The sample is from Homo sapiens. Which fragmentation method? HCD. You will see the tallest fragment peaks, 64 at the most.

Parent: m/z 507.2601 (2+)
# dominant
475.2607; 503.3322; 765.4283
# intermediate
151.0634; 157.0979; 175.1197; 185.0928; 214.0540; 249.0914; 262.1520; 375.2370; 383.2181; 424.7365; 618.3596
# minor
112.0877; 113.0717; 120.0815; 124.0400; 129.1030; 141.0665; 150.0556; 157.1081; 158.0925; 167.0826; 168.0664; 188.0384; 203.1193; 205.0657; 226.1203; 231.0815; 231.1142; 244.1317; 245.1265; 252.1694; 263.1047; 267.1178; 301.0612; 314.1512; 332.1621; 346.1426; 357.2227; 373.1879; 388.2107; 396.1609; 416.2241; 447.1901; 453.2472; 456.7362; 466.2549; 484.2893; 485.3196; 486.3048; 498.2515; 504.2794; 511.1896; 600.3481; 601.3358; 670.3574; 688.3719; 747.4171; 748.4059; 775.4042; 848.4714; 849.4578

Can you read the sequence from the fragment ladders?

From precursor m/z 507.2601 and charge 2+, the neutral mass comes to 1012.506 Da.

Reading from the C-terminal end, the y series starts at water plus a proton (19.018):
y1 175.1197: +156.1019 = R
y2 262.1520: +87.0323 = S
y3 375.2370: +113.0850 = L/I
y4 503.3322: +128.0952 = K
y5 618.3596: +115.0274 = D
y6 765.4283: +147.0687 = F
From the final y ion to the whole peptide (MH+): 248.08 = possibly M(+15.99) + T (order not shown)

b ladder from the N-terminus, baseline proton = 1.007:
b2 249.0914: +248.0841 = possibly M(+15.99) + T (order not shown)
b3 396.1609: +147.0695 = F
b4 511.1896: +115.0287 = D

Result: <gap 248.0841>FDKLSR, incomplete where a mass is shown. L = Leu or Ile.

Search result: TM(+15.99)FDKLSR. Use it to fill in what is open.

Gap 248.0841 -> TM(+15.99) (248.083)
The peptide's calculated mass is 1012.501 Da.

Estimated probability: 99%
Fragment annotation:
immonium R-NH3: 112.0877
immonium F: 120.0815
y(1)-H2O: 157.1081
y(1)-NH3: 158.0925
y(1): 175.1197
b(2)-CH4SO: 185.0928
b(2)-H2O: 231.0815
int DK: 244.1317
y(2)-NH3: 245.1265
b(2): 249.0914
y(4)++: 252.1694
y(2): 262.1520
int FD: 263.1047
b(3)-CH4SO: 332.1621
y(3)-H2O: 357.2227
y(3): 375.2370
y(6)++: 383.2181
b(3): 396.1609
y(7)-CH4SO++: 424.7365
b(4)-CH4SO: 447.1901
y(7)++: 456.7362
precursor-CH4SO++: 475.2607
y(4)-H2O: 485.3196
y(4)-NH3: 486.3048
precursor-H2O++: 498.2515
y(4): 503.3322
b(4): 511.1896
y(5)-H2O: 600.3481
y(5)-NH3: 601.3358
y(5): 618.3596
b(6)-CH4SO: 688.3719
y(6)-H2O: 747.4171
y(6)-NH3: 748.4059
y(6): 765.4283
b(7)-CH4SO: 775.4042
y(7)-CH4SO: 848.4714